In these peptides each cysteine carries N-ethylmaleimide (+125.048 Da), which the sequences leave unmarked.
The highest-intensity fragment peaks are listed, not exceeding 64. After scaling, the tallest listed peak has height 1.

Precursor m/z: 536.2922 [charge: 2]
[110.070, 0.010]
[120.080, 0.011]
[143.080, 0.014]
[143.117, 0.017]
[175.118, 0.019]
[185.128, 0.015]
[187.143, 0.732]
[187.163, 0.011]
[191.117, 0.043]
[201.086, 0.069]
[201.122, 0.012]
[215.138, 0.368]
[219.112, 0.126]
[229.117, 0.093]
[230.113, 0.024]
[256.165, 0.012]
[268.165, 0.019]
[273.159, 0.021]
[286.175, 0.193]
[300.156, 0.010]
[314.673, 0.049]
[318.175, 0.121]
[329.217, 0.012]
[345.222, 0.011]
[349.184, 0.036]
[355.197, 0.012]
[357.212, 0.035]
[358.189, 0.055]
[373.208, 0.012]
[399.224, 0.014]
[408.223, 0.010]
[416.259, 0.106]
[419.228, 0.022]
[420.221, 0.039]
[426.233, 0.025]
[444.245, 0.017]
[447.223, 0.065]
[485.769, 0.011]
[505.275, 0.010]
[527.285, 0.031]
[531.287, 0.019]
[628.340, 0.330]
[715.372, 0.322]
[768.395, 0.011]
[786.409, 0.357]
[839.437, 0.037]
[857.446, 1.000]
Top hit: TLAASPDAGLR
Confidence in the match: very high, 99%
Other candidates: nothing close
Calculated mass: 1070.5720 Da; Bonds covered: 9 of 10; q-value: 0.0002; Neutral mass: 1070.570 Da; Order not fixed by the main ion series: G9-L10
Peaks accounted for: AA internal at 143.080, y1 at 175.118, LA internal at 185.128, a2 at 187.143, b2 at 215.138, AAS internal at 230.113, LAA internal at 256.165, b3-H2O at 268.165, b3 at 286.175, y6^2+ at 314.673, a4 at 329.217, y3 at 345.222, y7-H2O^2+ at 349.184, b4 at 357.212, y7^2+ at 358.189, y4 at 416.259, y9-H2O^2+ at 420.221, b5-H2O at 426.233, b5 at 444.245, y10^2+ at 485.769, parent-H2O^2+ at 527.285, y5 at 531.287, y6 at 628.340, y7 at 715.372, y8-H2O at 768.395, y8 at 786.409, y9-H2O at 839.437, y9 at 857.446

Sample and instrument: The study covers Yarrowia lipolytica and Rhodotorula toruloides. Conditions of this sample: strain: IFO0880; material: cells; method: label-free data-dependent acquisition, Orbitrap Fusion Lumos. Enzymatic digestion was performed using trypsin. Fragmented using HCD.